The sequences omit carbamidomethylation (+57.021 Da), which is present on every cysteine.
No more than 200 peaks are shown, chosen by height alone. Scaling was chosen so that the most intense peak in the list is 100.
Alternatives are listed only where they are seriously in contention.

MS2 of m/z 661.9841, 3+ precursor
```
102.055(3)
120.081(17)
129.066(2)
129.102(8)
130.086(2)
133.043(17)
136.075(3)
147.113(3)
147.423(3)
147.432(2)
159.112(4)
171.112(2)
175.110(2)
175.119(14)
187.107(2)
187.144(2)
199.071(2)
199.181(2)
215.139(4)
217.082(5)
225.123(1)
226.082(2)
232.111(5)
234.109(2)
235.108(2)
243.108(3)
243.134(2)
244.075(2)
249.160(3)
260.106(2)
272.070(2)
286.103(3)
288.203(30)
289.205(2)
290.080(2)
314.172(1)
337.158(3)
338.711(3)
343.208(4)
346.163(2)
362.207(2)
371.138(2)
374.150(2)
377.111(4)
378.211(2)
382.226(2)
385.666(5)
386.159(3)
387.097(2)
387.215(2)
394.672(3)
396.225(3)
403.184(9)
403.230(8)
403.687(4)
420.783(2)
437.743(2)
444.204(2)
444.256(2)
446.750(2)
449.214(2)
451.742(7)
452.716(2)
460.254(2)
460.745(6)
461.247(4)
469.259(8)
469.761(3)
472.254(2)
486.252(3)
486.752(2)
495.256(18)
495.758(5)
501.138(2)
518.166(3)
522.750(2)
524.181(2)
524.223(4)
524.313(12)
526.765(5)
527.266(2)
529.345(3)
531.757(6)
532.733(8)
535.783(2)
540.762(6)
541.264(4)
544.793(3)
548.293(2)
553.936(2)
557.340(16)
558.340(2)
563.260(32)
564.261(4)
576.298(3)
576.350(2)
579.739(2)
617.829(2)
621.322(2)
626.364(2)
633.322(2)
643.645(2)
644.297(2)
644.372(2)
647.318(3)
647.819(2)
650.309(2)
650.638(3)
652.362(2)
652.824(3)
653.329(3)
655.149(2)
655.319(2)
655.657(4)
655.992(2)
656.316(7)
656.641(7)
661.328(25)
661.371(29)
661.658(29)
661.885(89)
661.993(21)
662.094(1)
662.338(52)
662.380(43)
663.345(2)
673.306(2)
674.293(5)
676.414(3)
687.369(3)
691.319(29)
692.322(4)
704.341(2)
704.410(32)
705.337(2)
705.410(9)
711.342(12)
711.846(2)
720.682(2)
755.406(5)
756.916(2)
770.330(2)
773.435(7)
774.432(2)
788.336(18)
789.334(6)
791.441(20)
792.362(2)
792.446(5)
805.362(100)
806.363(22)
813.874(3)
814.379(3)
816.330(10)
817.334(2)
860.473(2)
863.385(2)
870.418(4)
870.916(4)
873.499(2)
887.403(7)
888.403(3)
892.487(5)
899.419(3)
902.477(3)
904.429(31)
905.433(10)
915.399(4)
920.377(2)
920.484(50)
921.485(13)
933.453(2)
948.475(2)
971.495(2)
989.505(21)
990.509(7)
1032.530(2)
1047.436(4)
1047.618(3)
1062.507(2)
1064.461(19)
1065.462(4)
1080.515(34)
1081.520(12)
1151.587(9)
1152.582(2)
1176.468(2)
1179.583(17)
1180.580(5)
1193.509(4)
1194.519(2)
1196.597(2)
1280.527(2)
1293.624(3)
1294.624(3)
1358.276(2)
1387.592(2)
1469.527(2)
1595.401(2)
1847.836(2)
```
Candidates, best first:
* SVRTLFSECVNQCDIR (0.99)
Modified residues: only the fixed ones | Bonds covered: 14 of 15 | Observed mass: 1982.930 Da
Annotation: 175.119 = y1; 288.203 = y2; 403.230 = y3; 563.260 = y4; 691.319 = y5; 346.163 = y5++; 805.362 = y6; 403.184 = y6++; 904.429 = y7; 452.716 = y7++; 1064.461 = y8; 532.733 = y8++; 1193.509 = y9; 1280.527 = y10; 899.419 = y14++; 187.107 = b2; 343.208 = b3; 444.256 = b4; 557.340 = b5; 704.410 = b6; 791.441 = b7; 396.225 = b7++; 920.484 = b8; 460.745 = b8++; 1080.515 = b9; 540.762 = b9++; 1179.583 = b10; 1293.624 = b11; 647.318 = b11++; 711.342 = b12++; 673.306 = y5-H2O; 674.293 = y5-NH3; 337.158 = y5-H2O++; 788.336 = y6-NH3; 394.672 = y6-NH3++; 887.403 = y7-NH3; 444.204 = y7-NH3++; 1047.436 = y8-NH3; 524.223 = y8-NH3++; 1176.468 = y9-NH3; 773.435 = b7-H2O; 387.215 = b7-H2O++; 902.477 = b8-H2O; 451.742 = b8-H2O++; 1062.507 = b9-H2O; 531.757 = b9-H2O++; 159.112 = a2; 529.345 = a5; 676.414 = a6; 892.487 = a8; 1151.587 = a10; 187.144 = int. TL-CO; 199.071 = int. SE-H2O; 215.139 = int. TL; 217.082 = int. SE; 232.111 = int. CV-CO; 235.108 = int. FS; 243.108 = int. NQ; 260.106 = int. CV; 272.070 = int. EC-H2O; 290.080 = int. EC; 362.207 = int. TLF; 374.150 = int. CVN; 377.111 = int. SEC; 518.166 = int. NQCD; 524.181 = int. FSEC; 102.055 = immonium E; 120.081 = immonium F; 133.043 = immonium C(cam); 289.205 = y2 iso1; 403.687 = y6++ iso1; 461.247 = b8++ iso1; 541.264 = b9++ iso1; 558.340 = b5 iso1; 564.261 = y4 iso1; 647.819 = b11++ iso1; 692.322 = y5 iso1; 705.410 = b6 iso1; 711.846 = b12++ iso1; 774.432 = b7-H2O iso1; 789.334 = y6-NH3 iso1; 792.446 = b7 iso1; 806.363 = y6 iso1; 888.403 = y7-NH3 iso1; 905.433 = y7 iso1; 921.485 = b8 iso1; 1065.462 = y8 iso1; 1081.520 = b9 iso1; 1152.582 = a10 iso1; 1180.580 = b10 iso1; 1194.519 = y9 iso1; 1294.624 = b11 iso1

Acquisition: The data were collected using HCD fragmentation. These are synthetic peptides, not a digest.